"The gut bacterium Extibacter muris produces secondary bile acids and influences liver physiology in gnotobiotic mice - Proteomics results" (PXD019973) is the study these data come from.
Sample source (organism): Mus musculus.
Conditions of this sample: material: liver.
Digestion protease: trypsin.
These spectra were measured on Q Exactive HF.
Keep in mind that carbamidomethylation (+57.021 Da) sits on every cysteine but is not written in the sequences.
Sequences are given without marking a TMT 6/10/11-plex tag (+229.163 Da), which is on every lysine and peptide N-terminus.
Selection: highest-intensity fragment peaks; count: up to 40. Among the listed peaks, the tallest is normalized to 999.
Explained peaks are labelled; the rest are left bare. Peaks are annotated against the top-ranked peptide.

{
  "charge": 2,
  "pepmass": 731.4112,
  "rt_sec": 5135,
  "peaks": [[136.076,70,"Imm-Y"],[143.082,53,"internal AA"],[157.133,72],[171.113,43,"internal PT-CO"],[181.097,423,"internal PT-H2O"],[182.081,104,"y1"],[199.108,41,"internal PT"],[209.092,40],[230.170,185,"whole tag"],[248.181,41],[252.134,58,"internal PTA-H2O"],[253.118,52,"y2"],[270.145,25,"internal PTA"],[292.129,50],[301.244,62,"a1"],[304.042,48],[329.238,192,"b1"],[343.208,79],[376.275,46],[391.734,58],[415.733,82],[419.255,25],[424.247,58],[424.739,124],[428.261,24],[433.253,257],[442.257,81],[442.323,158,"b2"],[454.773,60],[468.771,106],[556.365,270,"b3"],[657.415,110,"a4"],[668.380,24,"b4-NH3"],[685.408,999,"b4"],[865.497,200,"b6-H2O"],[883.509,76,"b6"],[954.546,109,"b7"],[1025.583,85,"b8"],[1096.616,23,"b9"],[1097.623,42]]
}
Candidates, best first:
1. VINEPTAAALAY [firm]
Formula: C64[13C]4H109N14[15N]O20; Error: +0.0 ppm; Matched intensity: 72%; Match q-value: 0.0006; Source protein: Stress-70 protein, mitochondrial (Hspa9, P38647); Position in protein: 219-230; Organism: Mus musculus; Neutral mass: 1460.808 Da; Specificity: one end was not made by the enzyme